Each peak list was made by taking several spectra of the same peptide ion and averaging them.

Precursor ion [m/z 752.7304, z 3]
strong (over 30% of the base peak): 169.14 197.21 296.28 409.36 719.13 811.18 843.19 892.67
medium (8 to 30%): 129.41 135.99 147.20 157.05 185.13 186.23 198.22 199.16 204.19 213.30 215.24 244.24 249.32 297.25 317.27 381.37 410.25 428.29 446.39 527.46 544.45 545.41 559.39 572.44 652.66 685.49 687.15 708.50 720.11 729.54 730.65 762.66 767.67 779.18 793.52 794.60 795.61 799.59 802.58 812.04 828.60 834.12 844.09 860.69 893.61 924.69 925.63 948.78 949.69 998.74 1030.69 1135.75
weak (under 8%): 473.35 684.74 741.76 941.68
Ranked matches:
  PVVLYPSPGM(+15.99)GHLVSM(+15.99)IELGK (prob. 99%)
PTMs: oxidation on M10 and oxidation on M16
Chemical formula: C102H166N24O29S2
Order taken from the database: P1-V2, P6-L13, S15-M16
Identified fragments: 147.20 y1; 169.14 a2; 197.21 b2; 204.19 y2; 296.28 b3; 317.27 y3; 381.37 a4; 409.36 b4; 410.25 b4+i; 428.29 y4-H2O; 446.39 y4; 544.45 a5; 559.39 y5; 572.44 b5; 741.76 y14-H2O²⁺; 793.52 y7; 834.12 y16-H2O²⁺; 843.19 y16²⁺; 892.67 y8; 893.61 y8+i; 924.69 y17²⁺; 1030.69 y19²⁺

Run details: Organism of origin: Zea mays. Fragmentation used: HCD. Fragment tolerance: 0.5 m/z.